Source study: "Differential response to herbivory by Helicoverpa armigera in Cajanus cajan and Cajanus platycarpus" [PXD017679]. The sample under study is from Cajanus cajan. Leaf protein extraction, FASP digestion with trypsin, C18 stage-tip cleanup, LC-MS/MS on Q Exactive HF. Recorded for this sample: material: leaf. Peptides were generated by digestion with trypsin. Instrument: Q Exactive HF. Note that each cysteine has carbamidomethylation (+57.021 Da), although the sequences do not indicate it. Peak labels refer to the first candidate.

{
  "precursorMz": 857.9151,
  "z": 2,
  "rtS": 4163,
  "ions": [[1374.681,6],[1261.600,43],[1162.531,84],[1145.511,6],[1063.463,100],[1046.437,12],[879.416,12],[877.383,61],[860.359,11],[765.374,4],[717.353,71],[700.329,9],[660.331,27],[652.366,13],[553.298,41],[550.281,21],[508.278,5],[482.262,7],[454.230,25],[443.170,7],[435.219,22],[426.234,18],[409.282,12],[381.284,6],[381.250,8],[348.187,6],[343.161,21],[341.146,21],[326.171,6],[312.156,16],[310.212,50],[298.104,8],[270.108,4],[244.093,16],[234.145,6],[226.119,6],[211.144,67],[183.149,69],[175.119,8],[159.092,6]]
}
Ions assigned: 159.092 -> immonium W; 183.149 -> int PI-CO; 211.144 -> int PI; 226.119 -> int PQ; 234.145 -> y2; 244.093 -> b3; 270.108 -> int GDP; 310.212 -> int PIV; 326.171 -> int DPI; 341.146 -> b4; 348.187 -> y3; 409.282 -> int PIVV; 426.234 -> a5; 435.219 -> y4; 443.170 -> int CGPQ; 454.230 -> b5; 553.298 -> b6; 652.366 -> b7; 660.331 -> y6; 700.329 -> y7-NH3; 717.353 -> y7; 860.359 -> y8-NH3; 877.383 -> y8; 1046.437 -> y9-NH3; 1063.463 -> y9; 1145.511 -> y10-NH3; 1162.531 -> y10; 1261.600 -> y11; 1374.681 -> y12
Ranked matches:
#1 AGDPIVVWCGPQSNSK	99%
Calculated mass: 1713.8145 Da | Intensity explained: 88% | Cleavages seen: 11 of 15 | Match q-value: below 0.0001 | Protein: Rubisco LSMT substrate-binding domain-containing protein (KK1_034196, A0A151RP58) | Species: Cajanus cajan | Neutral mass: 1713.816 Da | Stretches of unproven order: A1-D3, P11-Q12, S15-K16